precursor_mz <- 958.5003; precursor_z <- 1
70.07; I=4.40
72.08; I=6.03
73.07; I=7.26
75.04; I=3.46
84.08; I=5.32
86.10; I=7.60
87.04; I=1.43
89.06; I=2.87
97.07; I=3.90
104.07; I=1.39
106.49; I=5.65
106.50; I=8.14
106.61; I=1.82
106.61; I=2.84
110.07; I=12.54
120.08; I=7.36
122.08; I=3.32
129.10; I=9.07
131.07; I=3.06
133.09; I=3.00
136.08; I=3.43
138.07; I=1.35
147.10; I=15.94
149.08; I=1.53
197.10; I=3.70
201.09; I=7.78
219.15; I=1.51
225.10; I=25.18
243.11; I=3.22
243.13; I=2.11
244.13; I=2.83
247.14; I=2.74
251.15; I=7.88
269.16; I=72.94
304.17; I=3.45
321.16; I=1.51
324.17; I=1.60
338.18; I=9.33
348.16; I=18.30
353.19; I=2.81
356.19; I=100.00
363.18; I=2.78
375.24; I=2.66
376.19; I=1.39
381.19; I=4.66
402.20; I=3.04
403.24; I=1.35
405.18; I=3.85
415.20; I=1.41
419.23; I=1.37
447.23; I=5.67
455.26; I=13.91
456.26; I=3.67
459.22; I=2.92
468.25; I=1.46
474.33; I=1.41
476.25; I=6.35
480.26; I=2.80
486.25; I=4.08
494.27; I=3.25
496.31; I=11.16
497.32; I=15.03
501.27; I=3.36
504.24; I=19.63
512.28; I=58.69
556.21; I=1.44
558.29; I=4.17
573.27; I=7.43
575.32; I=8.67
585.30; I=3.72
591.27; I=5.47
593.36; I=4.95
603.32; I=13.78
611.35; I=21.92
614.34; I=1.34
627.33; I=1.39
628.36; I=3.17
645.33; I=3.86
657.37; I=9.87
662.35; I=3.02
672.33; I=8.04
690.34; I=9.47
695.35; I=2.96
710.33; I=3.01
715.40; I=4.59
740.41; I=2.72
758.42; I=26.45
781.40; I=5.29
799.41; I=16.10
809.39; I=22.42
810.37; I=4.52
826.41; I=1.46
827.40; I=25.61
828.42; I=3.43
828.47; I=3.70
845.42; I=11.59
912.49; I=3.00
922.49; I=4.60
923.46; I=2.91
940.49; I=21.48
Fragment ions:
mz,ion
269.16,y2 +HL
356.19,y3 +S
455.26,y4 +V
512.28,y5 +G
611.35,y6 +V
758.42,y7 +F
201.09,b2 +AE
348.16,b3 +F
447.23,b4 +V
504.24,b5 +G
603.32,b6 +V
690.34,b7 +S
827.40,b8 +H
251.15,y2-H2O
338.18,y3-H2O
494.27,y5-H2O
740.41,y7-H2O
585.30,b6-H2O
672.33,b7-H2O
809.39,b8-H2O
419.23,a4
476.25,a5
575.32,a6
662.35,a7
799.41,a8
940.49,precursor-H2O
197.10,SH-CO internal
219.15,FV-CO internal
225.10,SH internal
244.13,GVS internal
247.14,FV internal
304.17,FVG internal
324.17,VSH internal
381.19,GVSH internal
403.24,FVGV internal
72.08,imm(V)
86.10,imm(L/I)
110.07,imm(H)
120.08,imm(F)
Candidate: AEFVGVSHL
Reliability: 99%
Modifications: none; Formula: C44H67N11O13; Monoisotopic mass: 957.4920 Da; Precursor error: +1.1 ppm; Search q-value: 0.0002; Precursor neutral mass: 957.493 Da; Stretches of unproven order: A1-E2

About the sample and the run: Taxon: Homo sapiens. Recorded for this sample: strain: HMy2.C1R transfected with HLA-B*40:02; material: B lymphoblastoid cells; extract: HLA class I-bound peptides (W6/32 immunoaffinity, acid elution). Digestion enzyme: none used. The fragmentation method was HCD, and the measurements were made on Q Exactive.